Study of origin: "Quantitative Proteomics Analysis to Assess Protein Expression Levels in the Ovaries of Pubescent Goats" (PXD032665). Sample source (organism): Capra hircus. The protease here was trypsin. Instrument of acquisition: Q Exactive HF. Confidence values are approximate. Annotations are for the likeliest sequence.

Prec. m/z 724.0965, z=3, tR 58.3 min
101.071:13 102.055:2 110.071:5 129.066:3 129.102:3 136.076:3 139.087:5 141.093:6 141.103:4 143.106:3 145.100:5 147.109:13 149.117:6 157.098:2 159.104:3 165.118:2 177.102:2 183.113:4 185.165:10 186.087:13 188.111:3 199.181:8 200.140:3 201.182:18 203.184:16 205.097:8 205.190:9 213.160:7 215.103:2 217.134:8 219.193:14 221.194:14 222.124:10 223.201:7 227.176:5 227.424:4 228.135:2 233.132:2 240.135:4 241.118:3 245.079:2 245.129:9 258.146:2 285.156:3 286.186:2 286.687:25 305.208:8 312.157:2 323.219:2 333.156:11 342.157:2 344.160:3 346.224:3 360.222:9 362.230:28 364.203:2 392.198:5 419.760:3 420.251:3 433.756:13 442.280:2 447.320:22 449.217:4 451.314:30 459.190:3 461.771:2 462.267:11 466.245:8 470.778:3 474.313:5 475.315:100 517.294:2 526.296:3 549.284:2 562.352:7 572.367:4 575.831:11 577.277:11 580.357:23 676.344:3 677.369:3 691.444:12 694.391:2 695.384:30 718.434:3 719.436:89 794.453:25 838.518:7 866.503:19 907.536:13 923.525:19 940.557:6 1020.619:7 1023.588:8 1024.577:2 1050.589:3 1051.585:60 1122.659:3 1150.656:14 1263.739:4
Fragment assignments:
- Q immonium, 101.071
- E immonium, 102.055
- int(FG-CO), 177.102
- int(VL-CO), 185.165
- int(GQ), 186.087
- int(LL-CO), 199.181
- int(QV-CO), 200.140
- int(FG), 205.097
- int(VL), 213.160
- int(VD), 215.103
- int(PF-CO), 217.134
- int(LL), 227.176
- int(QV), 228.135
- int(PF), 245.129
- int(GQV), 285.156
- int(FGQ), 333.156
- b1, 362.230
- int(PFF), 392.198
- a2, 447.320
- int(PFFG), 449.217
- y1, 451.314
- b2, 475.315
- y2-H2O, 562.352
- b3, 572.367
- int(PFFGQ), 577.277
- y2, 580.357
- int(PFFGQV), 676.344
- y3-H2O, 677.369
- a4, 691.444
- y3, 695.384
- b4, 719.436
- y4, 794.453
- b5, 866.503
- y5, 907.536
- b6, 923.525
- y6, 1020.619
- a7, 1023.588
- b7, 1051.585
- a8, 1122.659
- b8, 1150.656
- b9, 1263.739
Putative IDs:
1. (itraq8)-GLPFFGQVLLVDEK(itraq8) | 0.99
PTMs: an iTRAQ 8-plex tag on the N-terminus and an iTRAQ 8-plex tag on K14
Theoretical neutral mass: 2169.2659 Da
Error: +0.8 ppm
Matched intensity: 67%
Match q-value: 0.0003
Source protein: Uncharacterized protein (LOC102175560, A0A452ETX9)
Location: 359-372
Organism: Capra hircus